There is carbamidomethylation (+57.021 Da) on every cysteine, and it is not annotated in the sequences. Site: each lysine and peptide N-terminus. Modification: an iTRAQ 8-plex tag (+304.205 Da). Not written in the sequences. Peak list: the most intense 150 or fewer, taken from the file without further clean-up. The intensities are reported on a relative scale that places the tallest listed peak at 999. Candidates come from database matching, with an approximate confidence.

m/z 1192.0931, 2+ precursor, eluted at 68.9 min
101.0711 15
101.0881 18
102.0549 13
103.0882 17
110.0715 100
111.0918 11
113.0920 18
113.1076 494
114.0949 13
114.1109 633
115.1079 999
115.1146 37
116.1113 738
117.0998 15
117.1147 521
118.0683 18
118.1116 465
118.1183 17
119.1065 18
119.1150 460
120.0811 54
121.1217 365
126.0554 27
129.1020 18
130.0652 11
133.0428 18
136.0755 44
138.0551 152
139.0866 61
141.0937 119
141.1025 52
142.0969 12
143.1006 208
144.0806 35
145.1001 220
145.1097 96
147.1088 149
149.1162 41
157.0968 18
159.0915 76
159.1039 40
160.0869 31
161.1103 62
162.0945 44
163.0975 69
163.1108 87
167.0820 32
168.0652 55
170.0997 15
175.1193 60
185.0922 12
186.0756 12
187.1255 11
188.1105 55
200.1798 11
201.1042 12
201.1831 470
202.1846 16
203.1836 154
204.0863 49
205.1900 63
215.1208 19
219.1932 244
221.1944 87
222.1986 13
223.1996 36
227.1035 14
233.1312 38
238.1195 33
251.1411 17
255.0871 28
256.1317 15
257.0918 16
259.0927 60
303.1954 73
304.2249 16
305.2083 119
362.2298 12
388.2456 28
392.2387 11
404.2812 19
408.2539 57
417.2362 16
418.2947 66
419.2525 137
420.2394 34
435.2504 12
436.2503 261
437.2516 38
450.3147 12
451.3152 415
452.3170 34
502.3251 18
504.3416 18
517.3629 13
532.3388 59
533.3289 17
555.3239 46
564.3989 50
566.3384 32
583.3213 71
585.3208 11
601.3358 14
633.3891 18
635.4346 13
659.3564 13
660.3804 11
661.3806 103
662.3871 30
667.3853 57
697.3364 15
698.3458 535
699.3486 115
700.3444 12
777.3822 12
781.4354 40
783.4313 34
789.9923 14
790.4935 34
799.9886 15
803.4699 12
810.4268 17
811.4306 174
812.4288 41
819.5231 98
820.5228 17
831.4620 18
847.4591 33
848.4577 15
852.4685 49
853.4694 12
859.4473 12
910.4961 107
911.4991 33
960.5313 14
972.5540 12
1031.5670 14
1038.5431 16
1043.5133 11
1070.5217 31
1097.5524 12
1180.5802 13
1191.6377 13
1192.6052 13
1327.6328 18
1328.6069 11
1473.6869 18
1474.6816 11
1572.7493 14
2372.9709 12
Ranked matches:
1. MFDIVCSTSWANTDK (prob. 99%)
Calculated mass: 2382.1809 Da
Error: -3.9 ppm
Backbone bonds with an ion: 12 of 14
Order not shown by the fragments: S7-S9
Ion assignments: 113.1076: reporter ion, 114.1109: reporter ion, 115.1079: reporter ion, 115.1146: reporter ion, 116.1113: reporter ion, 117.1147: reporter ion, 118.1116: reporter ion, 118.1183: reporter ion, 119.1065: reporter ion, 119.1150: reporter ion, 121.1217: reporter ion, 133.0428: imm(C(cam)), 159.0915: imm(W), 305.2083: cleaved tag, 408.2539: a1, 436.2503: b1, 437.2516: b1 13C, 451.3152: y1, 452.3170: y1 13C, 555.3239: a2, 566.3384: y2, 583.3213: b2, 667.3853: y3, 698.3458: b3, 699.3486: b3 13C, 781.4354: y4, 783.4313: a4, 811.4306: b4, 812.4288: b4 13C, 852.4685: y5, 853.4694: y5 13C, 910.4961: b5, 911.4991: b5 13C, 1038.5431: y6, 1070.5217: b6, 1327.6328: b9-18, 1473.6869: y10, 1474.6816: y10 13C, 1572.7493: y11

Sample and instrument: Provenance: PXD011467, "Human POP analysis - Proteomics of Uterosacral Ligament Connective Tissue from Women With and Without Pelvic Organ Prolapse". The sample material stems from Homo sapiens. Experimental condition: material: uterosacral ligament connective tissue. Protease: trypsin. MS used: Q Exactive.